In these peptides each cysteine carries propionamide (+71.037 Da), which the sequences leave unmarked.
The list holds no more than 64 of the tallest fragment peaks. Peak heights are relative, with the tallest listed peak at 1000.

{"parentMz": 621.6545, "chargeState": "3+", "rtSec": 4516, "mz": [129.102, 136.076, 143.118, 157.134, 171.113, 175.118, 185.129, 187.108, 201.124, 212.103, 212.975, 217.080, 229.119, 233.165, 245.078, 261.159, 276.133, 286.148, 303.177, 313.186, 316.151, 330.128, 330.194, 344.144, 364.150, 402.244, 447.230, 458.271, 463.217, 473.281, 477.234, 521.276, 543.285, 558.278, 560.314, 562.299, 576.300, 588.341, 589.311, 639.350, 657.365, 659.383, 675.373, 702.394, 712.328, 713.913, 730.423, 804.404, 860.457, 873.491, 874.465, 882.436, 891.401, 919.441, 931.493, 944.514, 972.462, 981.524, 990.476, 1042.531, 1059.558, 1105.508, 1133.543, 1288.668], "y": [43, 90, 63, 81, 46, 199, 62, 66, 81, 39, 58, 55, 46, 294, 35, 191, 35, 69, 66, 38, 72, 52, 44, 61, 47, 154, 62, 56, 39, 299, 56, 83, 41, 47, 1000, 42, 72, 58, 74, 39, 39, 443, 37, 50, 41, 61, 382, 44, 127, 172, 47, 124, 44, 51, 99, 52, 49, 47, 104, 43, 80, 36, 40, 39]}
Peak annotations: y5 at 560.314 | y6 at 659.383 | y7 at 730.423 | y4 at 473.281 | a2 at 233.165 | y1 at 175.118 | b2 at 261.159 | y3 at 402.244 | b9 at 990.476 | int(EV-CO) at 201.124 | b5 at 576.300 | int(SEV) at 316.151 | y2-NH3 at 286.148 | y2 at 303.177 | int(VS) at 187.108 | int(AV-CO) at 143.118 | int(VED) at 344.144 | b4 at 477.234 | int(SE) at 217.080 | int(DAE(me)) at 330.128 | y9 at 944.514 | b8 at 919.441 | b9-H2O at 972.462 | int(FSE) at 364.150 | int(EV) at 229.119 | int(AV) at 171.113 | y6²⁺ at 330.194 | b7 at 804.404 | y5-NH3 at 543.285 | b10 at 1133.543 | int(FSEV) at 463.217 | b6-H2O at 657.365 | b6 at 675.373 | int(ED) at 245.078
Candidates, best first: {"IFSEVVEDAE(me)AVSAVQR": "high, 90%"}
Mods: methylation on E10; Backbone bonds with an ion: 14 of 16; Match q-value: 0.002; Protein: L-serine deaminase (SDSL, A5PKH5); Location: 247-263; Species: Bos taurus; Residues the ladder does not order: I1-F2, S3-E4

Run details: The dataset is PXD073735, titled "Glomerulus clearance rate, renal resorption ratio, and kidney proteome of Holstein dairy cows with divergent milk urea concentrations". The sample under study is from Bos taurus. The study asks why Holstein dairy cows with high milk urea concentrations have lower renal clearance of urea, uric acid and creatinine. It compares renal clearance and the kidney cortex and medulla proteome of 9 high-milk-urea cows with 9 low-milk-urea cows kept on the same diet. The proteins underwent trypsin digestion. Tandem mass spectra were obtained on Q Exactive HF.